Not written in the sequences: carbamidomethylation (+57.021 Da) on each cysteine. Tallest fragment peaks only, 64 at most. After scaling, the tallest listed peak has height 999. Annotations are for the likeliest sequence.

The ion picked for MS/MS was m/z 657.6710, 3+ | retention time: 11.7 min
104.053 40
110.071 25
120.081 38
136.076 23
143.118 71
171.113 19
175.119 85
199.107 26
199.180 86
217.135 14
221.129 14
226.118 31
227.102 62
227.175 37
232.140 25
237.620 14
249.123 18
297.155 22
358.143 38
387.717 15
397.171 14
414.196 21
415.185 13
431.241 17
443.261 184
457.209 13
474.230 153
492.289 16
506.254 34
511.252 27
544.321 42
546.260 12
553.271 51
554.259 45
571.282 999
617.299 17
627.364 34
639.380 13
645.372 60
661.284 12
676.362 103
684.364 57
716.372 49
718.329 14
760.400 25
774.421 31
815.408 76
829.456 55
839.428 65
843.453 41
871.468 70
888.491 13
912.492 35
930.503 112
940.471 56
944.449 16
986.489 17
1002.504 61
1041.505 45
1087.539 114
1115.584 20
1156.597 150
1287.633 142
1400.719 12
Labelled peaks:
- 571.282: y5
- 474.230: y4
- 1156.597: b11
- 1287.633: b12
- 930.503: b9
- 175.119: y1
- 815.408: y7
- 143.118: a2
- 227.102: internal-PE
- 645.372: internal-PPHVLT
- 684.364: y6
- 829.456: b8
- 553.271: y5-H2O
- 716.372: b7
- 554.259: y5-NH3
- 1041.505: y9
- 544.321: internal-PPHVL
- 104.053: imm(M)
- 358.143: internal-PEM
- 912.492: b9-H2O
- 199.107: internal-TP
- 110.071: imm(H)
- 171.113: b2
- 431.241: internal-PPHV
- 617.299: b6
- 944.449: y8
- 397.171: internal-PPSD
- 237.620: y4++
- 1400.719: b13
Ranking:
* GIDPPHVLTPEMIPPSDR, near certain
Elemental formula: C87H139N23O27S
Cleavages seen: 11 of 17
Neutral mass: 1969.991 Da
Order taken from the database: G1-I2, D3-H6, P15-D17

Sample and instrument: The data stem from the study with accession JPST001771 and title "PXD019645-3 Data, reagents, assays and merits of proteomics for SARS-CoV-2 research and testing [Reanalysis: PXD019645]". Conditions of this sample: material: cells. Cleavage enzyme: trypsin. Instrument for these spectra: Orbitrap Fusion Lumos.